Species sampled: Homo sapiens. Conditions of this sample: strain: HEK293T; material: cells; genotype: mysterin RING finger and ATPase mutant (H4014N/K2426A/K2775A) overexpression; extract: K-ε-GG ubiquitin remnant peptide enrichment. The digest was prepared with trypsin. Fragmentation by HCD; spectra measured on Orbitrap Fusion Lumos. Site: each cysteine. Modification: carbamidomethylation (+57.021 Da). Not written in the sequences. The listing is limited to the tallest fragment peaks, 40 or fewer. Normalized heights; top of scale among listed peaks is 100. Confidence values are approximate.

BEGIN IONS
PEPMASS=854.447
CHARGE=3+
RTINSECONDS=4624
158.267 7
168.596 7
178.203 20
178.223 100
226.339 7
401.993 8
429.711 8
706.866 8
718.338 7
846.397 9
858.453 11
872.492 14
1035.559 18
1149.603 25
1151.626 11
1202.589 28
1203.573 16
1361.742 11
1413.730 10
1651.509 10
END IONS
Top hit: SVTRPAFLYNPLNK[GG]QIDWER
Confidence in the match: fairly high
Mods: a diglycine remnant of ubiquitin on K14; Theoretical neutral mass: 2560.3187 Da; Bond coverage: 6 of 19; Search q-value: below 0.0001
Identified fragments: y5 (718.338), y6 (846.397), y8 (1202.589), y10 2+ (706.866), b8 (872.492), b9 (1035.559), b10 (1149.603), b14 2+ (858.453)